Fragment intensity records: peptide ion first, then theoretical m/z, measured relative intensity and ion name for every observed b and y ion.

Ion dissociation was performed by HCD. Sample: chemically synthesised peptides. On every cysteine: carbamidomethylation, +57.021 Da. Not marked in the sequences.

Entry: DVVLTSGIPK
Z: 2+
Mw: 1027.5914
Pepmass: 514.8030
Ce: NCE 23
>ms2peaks
147.113 (rel. 0.03) "y1"
215.103 (rel. 0.85) "b2"
244.166 (rel. 0.59) "y2"
314.171 (rel. 0.65) "b3"
357.250 (rel. 0.01) "y3"
358.221 (rel. 0.02) "y7++"
407.755 (rel. 0.37) "y8++"
414.271 (rel. 0.06) "y4"
427.255 (rel. 0.13) "b4"
501.303 (rel. 0.17) "y5"
528.303 (rel. 0.07) "b5"
602.351 (rel. 0.72) "y6"
672.356 (rel. 0.06) "b7"
715.435 (rel. 1.00) "y7"
785.440 (rel. 0.12) "b8"
814.503 (rel. 0.97) "y8"

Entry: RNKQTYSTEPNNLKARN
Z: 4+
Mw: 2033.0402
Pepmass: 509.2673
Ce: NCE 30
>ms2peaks
133.061 (rel. 0.02) "y1"
244.651 (rel. 0.04) "y4++"
264.156 (rel. 0.08) "b4++"
271.151 (rel. 0.08) "b2"
289.162 (rel. 0.04) "y2"
301.193 (rel. 0.08) "y5++"
314.680 (rel. 0.17) "b5++"
358.214 (rel. 0.05) "y6++"
360.199 (rel. 0.35) "y3"
370.184 (rel. 0.02) "b9+++"
396.212 (rel. 0.13) "b6++"
399.246 (rel. 0.26) "b3"
415.236 (rel. 0.02) "y7++"
439.728 (rel. 0.03) "b7++"
463.762 (rel. 1.00) "y8++"
469.572 (rel. 0.02) "y12+++"
478.564 (rel. 0.03) "b12+++"
488.294 (rel. 0.52) "y4"
490.251 (rel. 0.02) "b8++"
503.255 (rel. 0.01) "y13+++"
527.305 (rel. 0.14) "b4"
528.283 (rel. 0.16) "y9++"
554.773 (rel. 0.24) "b9++"
578.807 (rel. 0.32) "y10++"
601.378 (rel. 0.12) "y5"
603.299 (rel. 0.04) "b10++"
622.323 (rel. 0.89) "y11++"
628.353 (rel. 0.06) "b5"
660.321 (rel. 0.16) "b11++"
703.855 (rel. 0.26) "y12++"
715.421 (rel. 0.08) "y6"
717.342 (rel. 0.12) "b12++"
754.379 (rel. 0.12) "y13++"
791.416 (rel. 0.03) "b6"
829.464 (rel. 0.03) "y7"
926.517 (rel. 0.21) "y8"
1055.559 (rel. 0.01) "y9"
1108.538 (rel. 0.04) "b9"
1156.607 (rel. 0.01) "y10"

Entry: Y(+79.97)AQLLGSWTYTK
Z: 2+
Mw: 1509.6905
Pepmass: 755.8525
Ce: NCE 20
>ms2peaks
147.113 (rel. 0.04) "y1"
248.160 (rel. 0.06) "y2"
315.074 (rel. 0.07) "b2"
411.224 (rel. 0.06) "y3"
443.133 (rel. 0.24) "b3"
512.271 (rel. 0.07) "y4"
556.217 (rel. 0.40) "b4"
598.819 (rel. 0.14) "y10++"
669.301 (rel. 0.46) "b5"
698.351 (rel. 0.07) "y5"
726.322 (rel. 0.04) "b6"
785.383 (rel. 0.09) "y6"
813.354 (rel. 0.03) "b7"
842.404 (rel. 1.00) "y7"
955.488 (rel. 0.48) "y8"
999.434 (rel. 0.02) "b8"
1068.572 (rel. 0.31) "y9"
1100.481 (rel. 0.01) "b9"
1196.631 (rel. 0.03) "y10"
1263.545 (rel. 0.01) "b10"
1364.592 (rel. 0.01) "b11"

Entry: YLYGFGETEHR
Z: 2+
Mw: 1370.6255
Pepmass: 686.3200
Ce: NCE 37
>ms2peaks
175.119 (rel. 0.50) "y1"
277.155 (rel. 0.46) "b2"
312.178 (rel. 0.52) "y2"
364.670 (rel. 0.05) "y6++"
438.204 (rel. 0.09) "y7++"
441.220 (rel. 0.09) "y3"
466.715 (rel. 0.06) "y8++"
497.239 (rel. 0.02) "b4"
542.268 (rel. 0.36) "y4"
548.246 (rel. 0.03) "y9++"
671.311 (rel. 0.11) "y5"
728.332 (rel. 0.78) "y6"
875.401 (rel. 0.29) "y7"
931.420 (rel. 0.06) "b8"
932.422 (rel. 1.00) "y8"
1095.485 (rel. 0.83) "y9"
1208.569 (rel. 0.06) "y10"